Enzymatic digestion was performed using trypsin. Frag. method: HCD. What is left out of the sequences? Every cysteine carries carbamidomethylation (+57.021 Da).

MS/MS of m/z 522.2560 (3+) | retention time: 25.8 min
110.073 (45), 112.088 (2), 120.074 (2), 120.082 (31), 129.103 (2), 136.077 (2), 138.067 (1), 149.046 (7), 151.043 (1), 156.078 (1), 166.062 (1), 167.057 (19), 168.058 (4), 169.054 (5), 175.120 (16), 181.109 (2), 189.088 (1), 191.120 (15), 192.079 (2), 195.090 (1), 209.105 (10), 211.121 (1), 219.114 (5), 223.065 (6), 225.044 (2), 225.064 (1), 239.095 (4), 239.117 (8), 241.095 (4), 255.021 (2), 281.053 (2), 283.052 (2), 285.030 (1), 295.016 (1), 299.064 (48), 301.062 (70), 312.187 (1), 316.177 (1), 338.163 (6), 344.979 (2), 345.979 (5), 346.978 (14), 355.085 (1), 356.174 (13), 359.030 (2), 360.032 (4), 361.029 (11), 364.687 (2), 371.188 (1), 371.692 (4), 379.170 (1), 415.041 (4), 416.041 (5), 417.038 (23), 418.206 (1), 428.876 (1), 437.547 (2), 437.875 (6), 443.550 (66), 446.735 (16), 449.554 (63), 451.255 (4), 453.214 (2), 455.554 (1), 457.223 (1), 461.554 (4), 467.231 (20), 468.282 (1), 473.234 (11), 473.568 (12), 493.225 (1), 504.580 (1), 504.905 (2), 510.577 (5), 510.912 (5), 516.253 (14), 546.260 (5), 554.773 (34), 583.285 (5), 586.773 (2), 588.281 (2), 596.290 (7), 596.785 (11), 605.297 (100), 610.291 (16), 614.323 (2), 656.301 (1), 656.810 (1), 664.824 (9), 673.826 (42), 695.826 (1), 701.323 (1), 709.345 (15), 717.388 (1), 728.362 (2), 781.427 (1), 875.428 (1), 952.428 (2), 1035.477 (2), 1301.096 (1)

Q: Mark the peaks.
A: 110.073 Imm-H, 112.088 Imm-R-NH3, 120.082 Imm-F, 136.077 Imm-Y, 175.120 y1+, 181.109 int AH-CO, 189.088 int TS, 191.120 a2+, 209.105 int AH, 211.121 int HT-CO, 219.114 b2+, 239.117 int HT, 316.177 y4++, 338.163 b3-H2O+, 356.174 b3+, 364.687 y5-NH3++, 446.735 y6++, 449.554 y10+++, 451.255 y3-NH3+, 457.223 b4+, 468.282 y3+, 473.234 y11+++, 473.568 y11+++ 13C, 516.253 precursor-H2O+++, 546.260 y8-NH3++, 554.773 y8++, 596.290 y9-H2O++, 596.785 y9-NH3++, 605.297 y9++, 614.323 y4-NH3+, 664.824 y10-H2O++, 673.826 y10++, 695.826 b11++, 709.345 y11++, 728.362 y5-NH3+, 875.428 y6-NH3+

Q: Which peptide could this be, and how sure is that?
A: FAHTSEFNYHRR
Reliability: confident, 99%
Alternative assignments: -